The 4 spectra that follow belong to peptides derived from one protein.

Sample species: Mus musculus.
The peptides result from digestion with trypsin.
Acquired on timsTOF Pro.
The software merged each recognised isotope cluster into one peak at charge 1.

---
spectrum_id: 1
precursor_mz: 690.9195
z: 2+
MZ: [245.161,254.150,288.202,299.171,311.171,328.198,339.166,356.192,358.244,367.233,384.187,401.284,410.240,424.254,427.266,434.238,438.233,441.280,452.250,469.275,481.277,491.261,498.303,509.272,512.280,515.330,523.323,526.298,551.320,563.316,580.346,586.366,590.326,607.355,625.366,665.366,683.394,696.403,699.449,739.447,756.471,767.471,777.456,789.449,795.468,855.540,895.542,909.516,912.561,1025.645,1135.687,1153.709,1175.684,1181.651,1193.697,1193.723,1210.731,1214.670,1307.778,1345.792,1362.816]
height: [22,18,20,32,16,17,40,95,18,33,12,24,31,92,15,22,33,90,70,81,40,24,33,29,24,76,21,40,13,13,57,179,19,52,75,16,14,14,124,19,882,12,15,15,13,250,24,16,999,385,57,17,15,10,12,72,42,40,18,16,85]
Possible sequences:
1. GLGQLGVGLANLLR - very strong, 99%
Interpreted peaks: 288.202 (y2) | 299.171 (int LGQ) | 328.198 (a4) | 339.166 (b4-NH3) | 356.192 (b4) | 401.284 (y3) | 441.280 (a5) | 452.250 (b5-NH3) | 469.275 (b5) | 498.303 (y4-NH3) | 509.272 (b6-NH3) | 515.330 (y4) | 526.298 (b6) | 586.366 (y5) | 607.355 (b7-H2O) | 625.366 (b7) | 665.366 (b8-NH3) | 699.449 (y6) | 739.447 (y7-NH3) | 756.471 (y7) | 767.471 (a9) | 777.456 (b9-H2O) | 795.468 (b9) | 855.540 (y8) | 895.542 (y9-NH3) | 912.561 (y9) | 1025.645 (y10) | 1153.709 (y11) | 1193.697 (y12-NH3) | 1210.731 (y12)

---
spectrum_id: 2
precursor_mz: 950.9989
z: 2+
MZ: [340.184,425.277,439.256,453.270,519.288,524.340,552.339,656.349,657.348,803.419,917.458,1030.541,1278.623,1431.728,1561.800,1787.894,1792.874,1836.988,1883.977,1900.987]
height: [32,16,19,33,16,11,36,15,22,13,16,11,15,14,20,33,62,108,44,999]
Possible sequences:
1. LPELVATM[+15.9949]LNFHGVSTR - very strong, 99%
Interpreted peaks: 340.184 (b3) | 425.277 (a4) | 453.270 (b4) | 519.288 (y5) | 524.340 (a5) | 552.339 (b5) | 656.349 (y6) | 803.419 (y7) | 917.458 (y8) | 1030.541 (y9) | 1278.623 (y11) | 1561.800 (y14) | 1787.894 (y16) | 1900.987 (precursor)

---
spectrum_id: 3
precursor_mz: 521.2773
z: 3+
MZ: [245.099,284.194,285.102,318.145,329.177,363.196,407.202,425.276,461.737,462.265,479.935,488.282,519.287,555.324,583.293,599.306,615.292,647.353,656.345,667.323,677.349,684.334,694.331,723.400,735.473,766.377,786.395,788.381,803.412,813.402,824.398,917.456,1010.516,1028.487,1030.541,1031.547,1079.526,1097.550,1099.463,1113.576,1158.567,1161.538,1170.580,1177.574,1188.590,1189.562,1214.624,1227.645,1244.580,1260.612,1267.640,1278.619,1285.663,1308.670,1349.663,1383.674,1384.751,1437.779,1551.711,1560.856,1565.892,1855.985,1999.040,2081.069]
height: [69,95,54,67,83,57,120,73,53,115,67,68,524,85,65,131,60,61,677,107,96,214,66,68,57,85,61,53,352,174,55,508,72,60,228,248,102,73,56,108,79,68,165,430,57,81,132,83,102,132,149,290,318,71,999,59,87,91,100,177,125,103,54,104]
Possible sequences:
1. LVATM[+15.9949]LNFHGVSTR - very strong, 99%
Interpreted peaks: 284.194 (b3) | 363.196 (y3) | 462.265 (y4) | 519.287 (y5) | 656.345 (y6) | 803.412 (y7) | 917.456 (y8) | 1030.541 (y9) | 1031.547 (y9 13C) | 1113.576 (y10-CH4SO) | 1177.574 (y10) | 1214.624 (y11-CH4SO) | 1260.612 (y11-H2O) | 1278.619 (y11) | 1285.663 (y12-CH4SO) | 1349.663 (y12)

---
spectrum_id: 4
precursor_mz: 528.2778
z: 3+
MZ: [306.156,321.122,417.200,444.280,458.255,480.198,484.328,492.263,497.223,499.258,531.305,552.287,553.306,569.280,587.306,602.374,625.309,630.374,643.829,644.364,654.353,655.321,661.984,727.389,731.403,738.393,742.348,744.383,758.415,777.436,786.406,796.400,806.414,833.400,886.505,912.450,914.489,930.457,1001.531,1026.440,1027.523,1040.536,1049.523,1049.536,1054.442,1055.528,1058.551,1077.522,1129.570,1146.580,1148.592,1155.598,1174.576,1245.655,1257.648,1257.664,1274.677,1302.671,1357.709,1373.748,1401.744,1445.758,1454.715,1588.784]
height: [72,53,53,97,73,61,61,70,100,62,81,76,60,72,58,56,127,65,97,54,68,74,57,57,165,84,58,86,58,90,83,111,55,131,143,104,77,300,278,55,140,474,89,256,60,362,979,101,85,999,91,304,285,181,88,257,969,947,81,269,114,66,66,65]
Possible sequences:
1. KPPAHVFHSGPFVY - very strong, 99%
Interpreted peaks: 306.156 (int PAH) | 492.263 (b9-H2O^2) | 531.305 (b5) | 602.374 (a6) | 630.374 (b6) | 777.436 (b7) | 886.505 (a8) | 914.489 (b8) | 1001.531 (b9) | 1040.536 (b10-H2O) | 1058.551 (b10) | 1155.598 (b11) | 1274.677 (a12) | 1302.671 (b12) | 1373.748 (a13) | 1401.744 (b13) | 1454.715 (y13)

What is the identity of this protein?
L-threonine 3-dehydrogenase, mitochondrial (Tdh, Q8K3F7).

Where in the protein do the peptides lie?
GLGQLGVGLANLLR (63-76), KPPAHVFHSGPFVY (91-104), LPELVATMLNFHGVSTR (352-368), LVATMLNFHGVSTR (355-368).

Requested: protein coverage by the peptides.
12% of the protein: 45 of 373 residues.